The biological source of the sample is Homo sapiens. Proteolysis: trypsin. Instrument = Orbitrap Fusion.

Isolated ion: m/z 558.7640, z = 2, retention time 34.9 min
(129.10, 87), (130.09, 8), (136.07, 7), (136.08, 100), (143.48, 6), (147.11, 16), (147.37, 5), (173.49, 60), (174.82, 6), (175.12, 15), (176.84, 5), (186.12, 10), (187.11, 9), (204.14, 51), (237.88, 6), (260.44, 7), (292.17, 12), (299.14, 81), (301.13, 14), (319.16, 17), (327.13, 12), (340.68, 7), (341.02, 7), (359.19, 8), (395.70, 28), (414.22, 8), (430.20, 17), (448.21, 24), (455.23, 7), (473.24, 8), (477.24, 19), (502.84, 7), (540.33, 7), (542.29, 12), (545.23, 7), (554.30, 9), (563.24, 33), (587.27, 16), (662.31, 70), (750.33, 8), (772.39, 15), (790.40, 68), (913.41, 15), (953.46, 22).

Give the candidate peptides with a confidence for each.
1. YYKVDEN[+0.9840]GK - very strong, 99%

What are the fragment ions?
* 147.11 = y1
* 204.14 = y2
* 319.16 = y3
* 448.21 = y4
* 563.24 = y5
* 662.31 = y6
* 790.40 = y7
* 395.70 = y7^2
* 953.46 = y8
* 477.24 = y8^2
* 327.13 = b2
* 455.23 = b3
* 554.30 = b4
* 913.41 = b7
* 129.10 = y1-H2O
* 130.09 = y1-NH3
* 186.12 = y2-H2O
* 187.11 = y2-NH3
* 430.20 = y4-H2O
* 545.23 = y5-H2O
* 772.39 = y7-H2O
* 299.14 = a2
* 292.17 = int YK
* 136.08 = Y immonium

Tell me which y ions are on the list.
y1, y2, y3, y4, y5, y6, y7 and y8.

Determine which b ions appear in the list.
b2, b3, b4 and b7.

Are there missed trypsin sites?
1, on the C-terminal side of K3.